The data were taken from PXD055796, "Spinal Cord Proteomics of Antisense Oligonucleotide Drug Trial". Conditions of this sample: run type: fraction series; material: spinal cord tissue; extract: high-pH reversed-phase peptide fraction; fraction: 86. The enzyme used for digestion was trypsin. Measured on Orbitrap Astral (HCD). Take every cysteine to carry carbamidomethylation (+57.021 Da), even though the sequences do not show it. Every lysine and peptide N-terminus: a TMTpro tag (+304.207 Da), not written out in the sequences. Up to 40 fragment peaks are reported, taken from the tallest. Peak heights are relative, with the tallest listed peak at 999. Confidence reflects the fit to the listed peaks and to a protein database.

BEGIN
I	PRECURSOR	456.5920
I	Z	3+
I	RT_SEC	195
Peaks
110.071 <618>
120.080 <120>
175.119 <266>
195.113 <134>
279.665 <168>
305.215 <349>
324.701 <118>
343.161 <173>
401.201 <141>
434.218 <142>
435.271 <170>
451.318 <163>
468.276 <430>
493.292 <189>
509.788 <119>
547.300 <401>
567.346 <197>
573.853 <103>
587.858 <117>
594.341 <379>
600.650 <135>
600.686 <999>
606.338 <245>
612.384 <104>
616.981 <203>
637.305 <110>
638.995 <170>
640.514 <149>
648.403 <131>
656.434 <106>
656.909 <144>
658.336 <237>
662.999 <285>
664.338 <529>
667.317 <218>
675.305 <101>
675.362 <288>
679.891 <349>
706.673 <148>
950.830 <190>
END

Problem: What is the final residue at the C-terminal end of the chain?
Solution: R (arginine).

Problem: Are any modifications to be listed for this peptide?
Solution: No, nothing to report.

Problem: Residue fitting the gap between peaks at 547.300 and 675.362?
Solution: Difference 128.062, in line with glutamine (Q) (residue mass 128.059).

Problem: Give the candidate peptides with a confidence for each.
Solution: STTVQLMQR
Assignment confidence: very high, 99%

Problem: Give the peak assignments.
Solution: 175.119 (y1 +R), 434.218 (y3 +MQ), 547.300 (y4 +L), 675.362 (y5 +Q), 493.292 (b2 +ST), 594.341 (b3 +T), 658.336 (y5-17), 305.215 (cleaved tag)

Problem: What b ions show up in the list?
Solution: b2 and b3.

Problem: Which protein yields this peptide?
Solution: ATP-dependent translocase ABCB1 (ABCB1, P08183), residues 434 to 442.